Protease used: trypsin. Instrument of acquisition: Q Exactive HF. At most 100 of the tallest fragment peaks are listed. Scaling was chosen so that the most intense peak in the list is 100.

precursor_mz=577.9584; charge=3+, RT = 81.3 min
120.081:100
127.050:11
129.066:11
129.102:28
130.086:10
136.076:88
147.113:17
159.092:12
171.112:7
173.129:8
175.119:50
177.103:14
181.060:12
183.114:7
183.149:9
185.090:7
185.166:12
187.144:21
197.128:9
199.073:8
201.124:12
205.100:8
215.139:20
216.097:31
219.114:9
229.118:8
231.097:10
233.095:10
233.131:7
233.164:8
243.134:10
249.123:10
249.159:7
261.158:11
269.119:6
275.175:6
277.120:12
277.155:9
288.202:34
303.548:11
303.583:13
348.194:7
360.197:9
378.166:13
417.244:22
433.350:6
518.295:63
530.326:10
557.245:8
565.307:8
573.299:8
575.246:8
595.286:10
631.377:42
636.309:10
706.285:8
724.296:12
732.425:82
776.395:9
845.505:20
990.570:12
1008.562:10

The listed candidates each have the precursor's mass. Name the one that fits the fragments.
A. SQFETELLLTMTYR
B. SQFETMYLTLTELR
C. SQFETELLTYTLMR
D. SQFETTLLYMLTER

Best fit: B
Number of matched b and y ions: 2 for A, 10 for B, 2 for C and 3 for D.

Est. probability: 0.99
Peak annotations:
| m/z | ion |
|---|---|
| 120.081 | imm. F |
| 136.076 | imm. Y |
| 175.119 | y1 |
| 187.144 | internal-LT-28 |
| 197.128 | internal-LT-18 |
| 199.073 | b2-17 |
| 205.100 | internal-TM-28 |
| 215.139 | internal-LT |
| 216.097 | b2 |
| 231.097 | internal-ET |
| 233.095 | internal-TM |
| 243.134 | internal-EL |
| 249.159 | internal-YL-28 |
| 277.155 | internal-YL |
| 288.202 | y2 |
| 378.166 | internal-FET |
| 417.244 | y3 |
| 518.295 | y4 |
| 575.246 | b5-18 |
| 631.377 | y5 |
| 706.285 | b6-18 |
| 724.296 | b6 |
| 732.425 | y6 |
| 845.505 | y7 |
| 990.570 | y8-18 |
| 1008.562 | y8 |